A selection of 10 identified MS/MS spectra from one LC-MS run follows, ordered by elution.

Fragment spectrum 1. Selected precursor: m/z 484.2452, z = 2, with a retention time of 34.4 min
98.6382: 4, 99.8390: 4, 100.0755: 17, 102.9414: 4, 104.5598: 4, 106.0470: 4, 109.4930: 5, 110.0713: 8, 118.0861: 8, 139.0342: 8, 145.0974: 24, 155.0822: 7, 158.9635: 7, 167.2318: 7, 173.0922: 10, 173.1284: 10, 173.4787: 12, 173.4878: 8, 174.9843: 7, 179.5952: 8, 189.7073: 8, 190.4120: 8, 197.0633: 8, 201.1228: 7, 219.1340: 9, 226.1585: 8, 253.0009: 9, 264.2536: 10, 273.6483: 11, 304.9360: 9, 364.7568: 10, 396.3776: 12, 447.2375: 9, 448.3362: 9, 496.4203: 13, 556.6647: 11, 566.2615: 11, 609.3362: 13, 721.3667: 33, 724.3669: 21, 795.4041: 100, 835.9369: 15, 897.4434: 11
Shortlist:
1. ATADRSFTV	99%
Precursor mass error: -1.3 ppm
Intensity explained: 41%
Bonds covered: 5 of 8
Species: Homo sapiens
Order not fixed by the main ion series: A1-T2, R5-F7
Assigned peaks: 100.0755 is y1-H2O, 118.0861 is y1, 145.0974 is a2, 155.0822 is b2-H2O, 173.0922 is b2, 201.1228 is y2-H2O, 219.1340 is y2, 609.3362 is y5, 724.3669 is y6, 795.4041 is y7

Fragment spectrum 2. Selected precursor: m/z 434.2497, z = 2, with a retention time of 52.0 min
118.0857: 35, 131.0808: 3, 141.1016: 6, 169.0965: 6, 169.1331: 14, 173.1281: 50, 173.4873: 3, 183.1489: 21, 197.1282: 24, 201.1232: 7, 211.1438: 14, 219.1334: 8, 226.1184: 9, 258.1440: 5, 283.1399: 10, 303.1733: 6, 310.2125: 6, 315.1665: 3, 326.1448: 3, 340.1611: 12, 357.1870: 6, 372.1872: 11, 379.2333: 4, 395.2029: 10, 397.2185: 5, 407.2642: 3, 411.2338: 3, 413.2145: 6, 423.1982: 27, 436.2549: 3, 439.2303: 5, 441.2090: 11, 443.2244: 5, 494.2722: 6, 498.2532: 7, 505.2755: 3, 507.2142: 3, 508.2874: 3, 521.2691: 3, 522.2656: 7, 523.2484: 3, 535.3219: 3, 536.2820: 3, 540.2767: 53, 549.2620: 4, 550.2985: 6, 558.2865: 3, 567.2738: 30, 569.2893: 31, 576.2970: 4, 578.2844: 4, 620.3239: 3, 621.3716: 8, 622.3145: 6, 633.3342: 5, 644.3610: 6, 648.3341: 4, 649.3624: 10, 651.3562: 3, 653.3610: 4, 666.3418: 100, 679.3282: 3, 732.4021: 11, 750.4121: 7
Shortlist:
1. VPLPAGGGTV	99%
Precursor mass error: -1.5 ppm
Intensity explained: 39%
Bonds covered: 6 of 9
Species: Homo sapiens
Order not fixed by the main ion series: V1-P2, A5-G6
Assigned peaks: 118.0857 is y1, 169.1331 is a2, 197.1282 is b2, 201.1232 is y2-H2O, 219.1334 is y2, 226.1184 is PAG internal, 258.1440 is y3-H2O, 283.1399 is PAGG internal, 310.2125 is b3, 315.1665 is y4-H2O, 340.1611 is PAGGG internal, 372.1872 is y5-H2O, 379.2333 is PLPA internal, 407.2642 is b4, 436.2549 is PLPAG internal, 441.2090 is PAGGGT internal, 443.2244 is y6-H2O, 535.3219 is b6, 540.2767 is y7-H2O, 558.2865 is y7, 621.3716 is a8, 649.3624 is b8, 653.3610 is y8-H2O, 732.4021 is b9-H2O, 750.4121 is b9

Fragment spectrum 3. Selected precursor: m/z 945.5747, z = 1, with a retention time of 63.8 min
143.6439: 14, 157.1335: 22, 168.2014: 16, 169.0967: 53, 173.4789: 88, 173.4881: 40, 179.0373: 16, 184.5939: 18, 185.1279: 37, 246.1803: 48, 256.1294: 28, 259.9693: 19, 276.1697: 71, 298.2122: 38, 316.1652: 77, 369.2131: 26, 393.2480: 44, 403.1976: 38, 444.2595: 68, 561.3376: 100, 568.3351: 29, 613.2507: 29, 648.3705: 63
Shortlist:
1. AILSPAFKV	99%
Precursor mass error: -2.2 ppm
Intensity explained: 60%
Bonds covered: 5 of 8
Order not fixed by the main ion series: A1-I2, P5-A6, K8-V9
Assigned peaks: 157.1335 is a2, 185.1279 is b2, 246.1803 is y2, 256.1294 is SPA internal, 298.2122 is b3, 316.1652 is PAF internal, 369.2131 is LSPA internal, 393.2480 is y3, 403.1976 is SPAF internal, 444.2595 is PAFK internal, 561.3376 is y5, 648.3705 is y6

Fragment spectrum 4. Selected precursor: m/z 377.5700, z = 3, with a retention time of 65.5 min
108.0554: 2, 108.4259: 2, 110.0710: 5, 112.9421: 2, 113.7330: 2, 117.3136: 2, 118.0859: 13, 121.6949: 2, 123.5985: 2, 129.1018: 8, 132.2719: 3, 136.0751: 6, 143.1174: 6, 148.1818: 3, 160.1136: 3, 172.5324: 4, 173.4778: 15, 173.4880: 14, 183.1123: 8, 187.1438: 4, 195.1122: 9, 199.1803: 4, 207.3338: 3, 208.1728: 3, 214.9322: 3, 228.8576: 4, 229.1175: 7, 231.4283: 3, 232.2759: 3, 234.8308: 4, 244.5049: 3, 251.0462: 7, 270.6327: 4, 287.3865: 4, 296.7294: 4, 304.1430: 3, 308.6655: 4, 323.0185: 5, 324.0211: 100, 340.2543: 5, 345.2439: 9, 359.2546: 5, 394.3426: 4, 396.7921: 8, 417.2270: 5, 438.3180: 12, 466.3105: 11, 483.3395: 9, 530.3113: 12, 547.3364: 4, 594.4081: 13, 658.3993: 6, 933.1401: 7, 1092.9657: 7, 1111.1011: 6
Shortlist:
1. RM[Oxidation]LIKLLEV	90%
Precursor mass error: -1.0 ppm
Intensity explained: 17%
Bonds covered: 5 of 8
Order not fixed by the main ion series: R1-M2, L6-E8
Assigned peaks: 118.0859 is y1, 229.1175 is y2-H2O, 304.1430 is b2, 417.2270 is b3, 466.3105 is b4-CH4SO, 530.3113 is b4, 594.4081 is b5-CH4SO, 658.3993 is b5

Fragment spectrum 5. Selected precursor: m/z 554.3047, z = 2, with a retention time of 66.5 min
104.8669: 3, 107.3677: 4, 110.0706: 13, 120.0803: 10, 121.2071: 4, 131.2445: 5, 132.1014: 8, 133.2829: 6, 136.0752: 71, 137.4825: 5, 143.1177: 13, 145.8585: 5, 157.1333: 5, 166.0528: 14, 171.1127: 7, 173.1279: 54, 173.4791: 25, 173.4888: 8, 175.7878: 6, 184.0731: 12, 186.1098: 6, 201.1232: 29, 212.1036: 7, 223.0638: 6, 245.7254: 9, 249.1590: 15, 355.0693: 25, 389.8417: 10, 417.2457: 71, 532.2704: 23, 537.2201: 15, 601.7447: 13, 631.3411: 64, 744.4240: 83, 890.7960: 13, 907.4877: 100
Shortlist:
1. SLYLVDERL	99%
Precursor mass error: -2.1 ppm
Intensity explained: 65%
Bonds covered: 6 of 8
Species: Homo sapiens
Order not fixed by the main ion series: S1-L2, E7-R8
Assigned peaks: 132.1014 is y1, 136.0752 is imm Y, 173.1279 is a2, 201.1232 is b2, 417.2457 is y3, 532.2704 is y4, 631.3411 is y5, 744.4240 is y6, 907.4877 is y7

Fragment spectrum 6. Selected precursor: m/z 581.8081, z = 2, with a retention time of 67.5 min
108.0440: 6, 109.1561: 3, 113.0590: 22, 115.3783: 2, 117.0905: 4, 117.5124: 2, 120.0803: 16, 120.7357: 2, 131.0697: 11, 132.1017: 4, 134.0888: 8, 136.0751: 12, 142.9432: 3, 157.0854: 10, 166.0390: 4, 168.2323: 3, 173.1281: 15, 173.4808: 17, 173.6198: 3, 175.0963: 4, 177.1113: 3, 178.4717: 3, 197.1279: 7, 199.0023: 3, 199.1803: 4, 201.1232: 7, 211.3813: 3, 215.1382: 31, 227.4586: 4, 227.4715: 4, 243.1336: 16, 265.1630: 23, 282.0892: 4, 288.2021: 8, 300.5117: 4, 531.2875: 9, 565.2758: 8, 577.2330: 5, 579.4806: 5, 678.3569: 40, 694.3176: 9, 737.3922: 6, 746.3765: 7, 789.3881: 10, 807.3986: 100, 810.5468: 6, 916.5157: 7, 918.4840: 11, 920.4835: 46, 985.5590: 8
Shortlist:
1. ELIEFNERL	99%
Precursor mass error: -1.2 ppm
Intensity explained: 52%
Bonds covered: 7 of 8
Species: Homo sapiens
Order not fixed by the main ion series: E1-L2
Assigned peaks: 120.0803 is imm F, 132.1017 is y1, 215.1382 is a2, 243.1336 is b2, 288.2021 is y2, 531.2875 is y4, 678.3569 is y5, 746.3765 is b6, 789.3881 is y6-H2O, 807.3986 is y6, 920.4835 is y7

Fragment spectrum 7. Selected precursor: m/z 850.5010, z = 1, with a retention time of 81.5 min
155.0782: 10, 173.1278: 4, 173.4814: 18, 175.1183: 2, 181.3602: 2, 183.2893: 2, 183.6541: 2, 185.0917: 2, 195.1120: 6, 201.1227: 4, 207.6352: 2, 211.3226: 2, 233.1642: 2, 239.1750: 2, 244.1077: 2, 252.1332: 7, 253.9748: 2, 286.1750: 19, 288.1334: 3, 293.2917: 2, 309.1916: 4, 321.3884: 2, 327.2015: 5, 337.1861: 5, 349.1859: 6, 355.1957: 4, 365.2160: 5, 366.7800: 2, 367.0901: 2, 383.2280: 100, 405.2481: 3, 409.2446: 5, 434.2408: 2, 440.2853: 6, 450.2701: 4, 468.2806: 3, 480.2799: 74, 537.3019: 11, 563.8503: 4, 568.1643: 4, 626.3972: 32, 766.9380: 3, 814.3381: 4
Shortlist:
1. SLLGPPPGL	98%
Precursor mass error: -2.7 ppm
Intensity explained: 65%
Bonds covered: 5 of 8
Species: Homo sapiens
Order not fixed by the main ion series: S1-L2, P7-L9
Assigned peaks: 173.1278 is a2, 195.1120 is PP internal, 201.1227 is b2, 252.1332 is GPP internal, 286.1750 is y3, 349.1859 is GPPP internal, 365.2160 is y4-H2O, 383.2280 is y4, 440.2853 is a5, 450.2701 is b5-H2O, 468.2806 is b5, 480.2799 is y5, 537.3019 is y6

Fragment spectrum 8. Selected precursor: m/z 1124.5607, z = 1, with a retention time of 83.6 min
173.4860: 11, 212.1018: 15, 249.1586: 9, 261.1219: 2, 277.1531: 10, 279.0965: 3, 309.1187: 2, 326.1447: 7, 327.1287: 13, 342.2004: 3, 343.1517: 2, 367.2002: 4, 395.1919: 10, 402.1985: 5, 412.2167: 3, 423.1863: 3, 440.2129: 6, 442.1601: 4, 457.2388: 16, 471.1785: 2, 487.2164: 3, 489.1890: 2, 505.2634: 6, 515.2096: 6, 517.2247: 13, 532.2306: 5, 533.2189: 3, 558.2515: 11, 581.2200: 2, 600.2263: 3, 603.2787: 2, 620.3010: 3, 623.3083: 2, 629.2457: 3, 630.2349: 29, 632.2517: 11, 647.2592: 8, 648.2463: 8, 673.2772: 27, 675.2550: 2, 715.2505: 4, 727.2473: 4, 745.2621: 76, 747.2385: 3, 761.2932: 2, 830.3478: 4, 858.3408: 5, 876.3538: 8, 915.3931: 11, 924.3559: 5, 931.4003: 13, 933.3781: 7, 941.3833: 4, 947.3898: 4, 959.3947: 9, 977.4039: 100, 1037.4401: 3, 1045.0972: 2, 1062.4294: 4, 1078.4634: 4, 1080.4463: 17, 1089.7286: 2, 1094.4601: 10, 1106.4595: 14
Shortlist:
1. YLLDYPNNL	90%
Precursor mass error: -1.4 ppm
Intensity explained: 9%
Bonds covered: 3 of 8
Species: Homo sapiens
Order not fixed by the main ion series: Y1-L2, L3-D4, P6-L9
Assigned peaks: 249.1586 is a2, 277.1531 is b2, 440.2129 is y4-NH3, 457.2388 is y4, 505.2634 is b4, 603.2787 is y5-NH3, 620.3010 is y5

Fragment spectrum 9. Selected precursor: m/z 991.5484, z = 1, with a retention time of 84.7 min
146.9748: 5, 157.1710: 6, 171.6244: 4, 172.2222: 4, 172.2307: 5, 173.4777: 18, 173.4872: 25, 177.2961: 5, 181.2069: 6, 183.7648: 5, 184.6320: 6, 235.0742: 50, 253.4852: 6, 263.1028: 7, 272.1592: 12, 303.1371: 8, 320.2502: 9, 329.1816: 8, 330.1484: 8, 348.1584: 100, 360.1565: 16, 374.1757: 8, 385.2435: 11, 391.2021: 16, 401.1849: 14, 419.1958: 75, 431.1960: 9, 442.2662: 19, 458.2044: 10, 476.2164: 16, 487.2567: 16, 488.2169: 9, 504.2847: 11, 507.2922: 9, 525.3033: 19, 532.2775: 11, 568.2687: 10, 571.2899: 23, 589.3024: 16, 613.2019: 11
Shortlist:
1. SM[Oxidation]LAIGIGTL	99%
Precursor mass error: -0.9 ppm
Intensity explained: 59%
Bonds covered: 5 of 9
Species: Homo sapiens
Order not fixed by the main ion series: S1-M2, I7-L10
Assigned peaks: 235.0742 is b2, 272.1592 is y3-H2O, 329.1816 is GIGT internal, 348.1584 is b3, 385.2435 is y4-H2O, 391.2021 is a4, 419.1958 is b4, 442.2662 is y5-H2O, 504.2847 is a5, 525.3033 is b6-CH4SO, 532.2775 is b5, 571.2899 is b6-H2O, 589.3024 is b6

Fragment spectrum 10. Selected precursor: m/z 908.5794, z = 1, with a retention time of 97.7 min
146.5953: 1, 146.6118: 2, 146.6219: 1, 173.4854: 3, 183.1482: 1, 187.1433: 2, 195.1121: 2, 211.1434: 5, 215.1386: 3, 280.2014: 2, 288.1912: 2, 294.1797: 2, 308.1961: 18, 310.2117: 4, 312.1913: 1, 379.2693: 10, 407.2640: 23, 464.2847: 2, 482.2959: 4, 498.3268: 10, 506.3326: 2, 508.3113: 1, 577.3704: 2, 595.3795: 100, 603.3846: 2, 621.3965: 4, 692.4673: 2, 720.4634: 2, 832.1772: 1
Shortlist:
1. TLVPPLVGL	99%
Precursor mass error: -2.3 ppm
Intensity explained: 86%
Bonds covered: 6 of 8
Species: Homo sapiens
Order not fixed by the main ion series: T1-L2, G8-L9
Assigned peaks: 183.1482 is PL-CO internal, 187.1433 is a2, 195.1121 is PP internal, 211.1434 is PL internal, 215.1386 is b2, 288.1912 is y3, 294.1797 is VPP internal, 308.1961 is PPL internal, 310.2117 is LVP internal, 407.2640 is LVPP internal, 464.2847 is PPLVG internal, 498.3268 is y5, 508.3113 is b5, 595.3795 is y6, 603.3846 is b6-H2O, 621.3965 is b6, 692.4673 is a7, 720.4634 is b7

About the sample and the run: This one is from Homo sapiens. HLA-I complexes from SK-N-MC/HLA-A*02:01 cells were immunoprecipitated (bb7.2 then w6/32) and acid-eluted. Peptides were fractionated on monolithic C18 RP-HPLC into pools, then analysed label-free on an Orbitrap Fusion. The sample: run type: fraction series; strain: SK-N-MC expressing HLA-A*02:01; material: cells; health: Ewing sarcoma; treatment: untreated; extract: HLA class I peptides (bb7.2 immunoprecipitation); fraction: 4. Note that the peptides were measured with no protease digestion. Analysis was carried out on Orbitrap Fusion.